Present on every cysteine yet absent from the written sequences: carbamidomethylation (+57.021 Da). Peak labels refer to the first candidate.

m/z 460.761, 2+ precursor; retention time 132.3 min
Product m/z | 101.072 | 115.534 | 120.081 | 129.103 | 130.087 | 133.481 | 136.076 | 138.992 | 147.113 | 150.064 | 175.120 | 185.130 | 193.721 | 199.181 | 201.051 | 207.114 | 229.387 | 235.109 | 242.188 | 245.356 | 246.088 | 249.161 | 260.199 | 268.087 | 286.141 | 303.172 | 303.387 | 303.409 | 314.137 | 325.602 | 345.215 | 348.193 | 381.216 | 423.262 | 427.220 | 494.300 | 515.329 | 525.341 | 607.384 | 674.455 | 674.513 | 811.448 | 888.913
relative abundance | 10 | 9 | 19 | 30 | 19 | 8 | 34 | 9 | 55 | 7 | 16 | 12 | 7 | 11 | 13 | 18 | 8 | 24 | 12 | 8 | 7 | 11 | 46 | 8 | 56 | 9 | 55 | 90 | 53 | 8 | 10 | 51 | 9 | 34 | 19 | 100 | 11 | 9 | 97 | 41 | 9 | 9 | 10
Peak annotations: 147.113 y1, 260.199 y2, 423.262 y3, 494.300 y4, 607.384 y5, 201.051 b2, 314.137 b3, 427.220 b4, 129.103 y1-18, 130.087 y1-17, 242.188 y2-18, 286.141 a3, 185.130 internal IA, 207.114 internal AY-28, 235.109 internal AY, 348.193 internal IAY, 136.076 Y immonium
Proposed peptide: [+27.9949]-GDLIAYLK, probability 90%
Molecular formula: C43H69N9O13 | Matched intensity: 62% | Protein: Cytochrome c-2 (Cyt-c-p, P84029) | Order not fixed by the main ion series: G1-D2

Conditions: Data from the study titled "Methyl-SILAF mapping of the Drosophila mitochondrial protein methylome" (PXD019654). The analysed material came from Drosophila melanogaster. Digestion of the proteins employed trypsin. Fragmented by HCD.